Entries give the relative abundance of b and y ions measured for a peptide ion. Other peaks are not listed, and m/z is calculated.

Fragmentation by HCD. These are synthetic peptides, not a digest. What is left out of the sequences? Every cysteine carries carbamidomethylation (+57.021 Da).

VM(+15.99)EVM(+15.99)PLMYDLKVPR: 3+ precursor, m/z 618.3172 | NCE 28
m/z 175.1190: 60 = y1
m/z 247.1111: 540 = b2
m/z 250.1712: 10 = y4++
m/z 272.1717: 270 = y2
m/z 306.7132: 150 = y5++
m/z 364.2267: 50 = y6++
m/z 371.2401: 220 = y3
m/z 376.1537: 580 = b3
m/z 445.7584: 100 = y7++
m/z 475.2221: 150 = b4
m/z 499.3351: 180 = y4
m/z 511.2786: 130 = y8++
m/z 567.8206: 60 = y9++
m/z 612.4191: 210 = y5
m/z 616.3470: 1000 = y10++
m/z 622.2575: 250 = b5
m/z 689.8647: 820 = y11++
m/z 719.3102: 20 = b6
m/z 727.4461: 210 = y6
m/z 739.3989: 330 = y12++
m/z 803.9202: 860 = y13++
m/z 832.3943: 20 = b7
m/z 877.4379: 200 = y14++
m/z 890.5094: 460 = y7
m/z 963.4348: 40 = b8
m/z 1021.5499: 380 = y8
m/z 1134.6340: 50 = y9
m/z 1231.6868: 470 = y10

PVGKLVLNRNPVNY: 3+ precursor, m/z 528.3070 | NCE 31
m/z 182.0812: 960 = y1
m/z 197.1284: 390 = b2
m/z 254.1499: 110 = b3
m/z 296.1241: 710 = y2
m/z 297.7023: 70 = b6++
m/z 354.2444: 40 = b7++
m/z 382.2449: 240 = b4
m/z 489.3164: 70 = b9++
m/z 492.2453: 50 = y4
m/z 495.3289: 140 = b5
m/z 546.3378: 1000 = b10++
m/z 594.3973: 90 = b6
m/z 594.8642: 320 = b11++
m/z 644.3984: 360 = b12++
m/z 693.8962: 60 = y12++
m/z 701.4199: 230 = b13++
m/z 707.4814: 30 = b7
m/z 743.4304: 30 = y13++
m/z 762.3893: 20 = y6
m/z 876.4323: 60 = y7
m/z 977.6255: 10 = b9
m/z 989.5163: 40 = y8
m/z 1088.5847: 10 = y9
m/z 1091.6683: 110 = b10
m/z 1201.6688: 10 = y10

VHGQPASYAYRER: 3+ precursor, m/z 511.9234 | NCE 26
m/z 175.1190: 20 = y1
m/z 237.1346: 210 = b2
m/z 294.1561: 20 = b3
m/z 422.2146: 30 = b4
m/z 556.7778: 180 = y9++
m/z 620.8071: 50 = y10++
m/z 649.3178: 1000 = y11++
m/z 717.8473: 30 = y12++

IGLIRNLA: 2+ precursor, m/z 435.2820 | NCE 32
m/z 171.1128: 90 = b2
m/z 284.1969: 30 = b3
m/z 473.2831: 100 = y4
m/z 553.3820: 20 = b5
m/z 586.3671: 250 = y5
m/z 667.4250: 120 = b6
m/z 699.4512: 210 = y6
m/z 756.4727: 1000 = y7

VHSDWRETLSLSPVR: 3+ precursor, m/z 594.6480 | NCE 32
m/z 175.1190: 110 = y1
m/z 237.1346: 380 = b2
m/z 324.1666: 20 = b3
m/z 371.2401: 40 = y3
m/z 439.1936: 40 = b4
m/z 458.2722: 60 = y4
m/z 506.2358: 20 = b8++
m/z 562.7778: 30 = b9++
m/z 571.3562: 40 = y5
m/z 579.3355: 20 = y10++
m/z 606.2938: 20 = b10++
m/z 658.3882: 90 = y6
m/z 672.3751: 850 = y11++
m/z 729.8886: 120 = y12++
m/z 771.4723: 20 = y7
m/z 773.4046: 1000 = y13++
m/z 841.9341: 70 = y14++
m/z 872.5200: 20 = y8
m/z 1001.5626: 20 = y9

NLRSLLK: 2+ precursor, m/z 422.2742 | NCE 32
m/z 147.1128: 660 = y1
m/z 228.1343: 40 = b2
m/z 236.1373: 20 = b4++
m/z 260.1969: 160 = y2
m/z 292.6794: 20 = b5++
m/z 365.2527: 30 = y6++
m/z 384.2354: 110 = b3
m/z 460.3130: 40 = y4
m/z 471.2674: 200 = b4
m/z 584.3515: 1000 = b5
m/z 616.4141: 110 = y5
m/z 697.4355: 760 = b6
m/z 729.4981: 50 = y6

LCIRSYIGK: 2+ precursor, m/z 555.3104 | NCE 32
m/z 147.1128: 390 = y1
m/z 204.1343: 1000 = y2
m/z 274.1220: 190 = b2
m/z 317.2183: 150 = y3
m/z 387.2061: 10 = b3
m/z 397.2049: 70 = b6++
m/z 418.7531: 30 = y7++
m/z 480.2816: 10 = y4
m/z 498.7684: 330 = y8++
m/z 543.3072: 70 = b4
m/z 567.3137: 40 = y5
m/z 630.3392: 80 = b5
m/z 723.4148: 100 = y6
m/z 793.4025: 640 = b6
m/z 836.4988: 320 = y7
m/z 906.4866: 740 = b7
m/z 963.5081: 470 = b8
m/z 996.5295: 210 = y8

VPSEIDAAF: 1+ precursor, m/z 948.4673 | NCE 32
m/z 166.0863: 40 = y1
m/z 197.1284: 320 = b2
m/z 237.1234: 50 = y2
m/z 284.1605: 190 = b3
m/z 308.1605: 20 = y3
m/z 413.2031: 1000 = b4
m/z 526.2871: 220 = b5
m/z 536.2715: 10 = y5
m/z 641.3141: 500 = b6
m/z 712.3512: 220 = b7
m/z 783.3883: 80 = b8
m/z 849.3989: 80 = y8

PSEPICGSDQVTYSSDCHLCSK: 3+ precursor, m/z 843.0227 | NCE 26
m/z 185.0921: 50 = b2
m/z 314.1347: 310 = b3
m/z 394.1755: 80 = y3
m/z 503.7077: 60 = y8++
m/z 507.2596: 80 = y4
m/z 524.2715: 80 = b5
m/z 547.2237: 110 = y9++
m/z 628.7554: 100 = y10++
m/z 684.3021: 90 = b6
m/z 922.3829: 200 = y16++
m/z 1002.3983: 300 = y17++
m/z 1006.4081: 110 = y8
m/z 1071.4412: 80 = b10
m/z 1093.4401: 300 = y9
m/z 1107.4667: 1000 = y19++
m/z 1215.5039: 90 = y21++
m/z 1256.5034: 90 = y10
m/z 1357.5511: 210 = y11